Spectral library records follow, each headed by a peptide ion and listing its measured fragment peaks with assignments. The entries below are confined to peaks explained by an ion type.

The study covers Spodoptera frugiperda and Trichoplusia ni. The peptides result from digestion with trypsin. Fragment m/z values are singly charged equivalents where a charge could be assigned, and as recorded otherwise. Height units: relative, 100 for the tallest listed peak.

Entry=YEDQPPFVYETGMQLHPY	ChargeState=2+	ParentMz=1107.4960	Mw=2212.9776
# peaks
110.072 | 100 imm(H)
120.081 | 25 imm(F)
136.076 | 95 imm(Y)
217.134 | 19 internal PF-CO
235.120 | 13 internal HP
244.093 | 20 internal DQ
245.129 | 19 internal PF
251.151 | 8 internal LH
261.124 | 8 y2-H2O
265.119 | 65 a2
279.134 | 79 y2
293.113 | 81 b2
342.181 | 27 internal PPF
344.196 | 9 internal PFV
373.136 | 7 internal EDQ
379.208 | 8 internal QLH
398.183 | 19 y3-H2O
408.141 | 33 b3
416.193 | 26 y3
441.250 | 31 internal PPFV
536.201 | 10 b4
604.318 | 13 internal PPFVY
733.358 | 24 internal PPFVYE
845.398 | 9 y7
946.446 | 20 y8
1075.485 | 11 y9
1238.551 | 33 y10
1337.630 | 13 y11
1678.792 | 58 y14
$$$$
Confidence: 99%